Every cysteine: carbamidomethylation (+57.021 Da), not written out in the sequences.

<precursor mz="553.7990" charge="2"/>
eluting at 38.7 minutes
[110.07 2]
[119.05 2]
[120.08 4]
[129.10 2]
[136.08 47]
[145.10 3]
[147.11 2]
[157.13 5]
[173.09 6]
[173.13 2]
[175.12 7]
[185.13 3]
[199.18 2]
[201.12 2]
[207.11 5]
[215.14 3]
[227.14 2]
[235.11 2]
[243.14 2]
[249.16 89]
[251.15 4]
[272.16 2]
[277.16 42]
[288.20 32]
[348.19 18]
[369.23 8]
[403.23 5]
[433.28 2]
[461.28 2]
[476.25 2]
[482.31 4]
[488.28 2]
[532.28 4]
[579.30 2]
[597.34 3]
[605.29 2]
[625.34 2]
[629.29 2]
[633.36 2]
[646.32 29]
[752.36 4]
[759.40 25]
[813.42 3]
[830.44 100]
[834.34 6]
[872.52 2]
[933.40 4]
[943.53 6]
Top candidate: YLALNEDLR - tentative, 50%; alternatively YIALNEDLR - tentative, 50%
The I/L forms fit the peaks equally well.
Ion assignments for the leading candidate: 175.12 = y1, 288.20 = y2, 403.23 = y3, 532.28 = y4, 646.32 = y5, 759.40 = y6, 830.44 = y7, 943.53 = y8, 277.16 = b2, 348.19 = b3, 461.28 = b4, 629.29 = y5-NH3, 813.42 = y7-NH3, 249.16 = a2, 433.28 = a4, 157.13 = internal-LA-CO, 185.13 = internal-LA, 136.08 = Imm-Y

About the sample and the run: The biological source of the sample is Homo sapiens. Tandem mass spectra were obtained by HCD.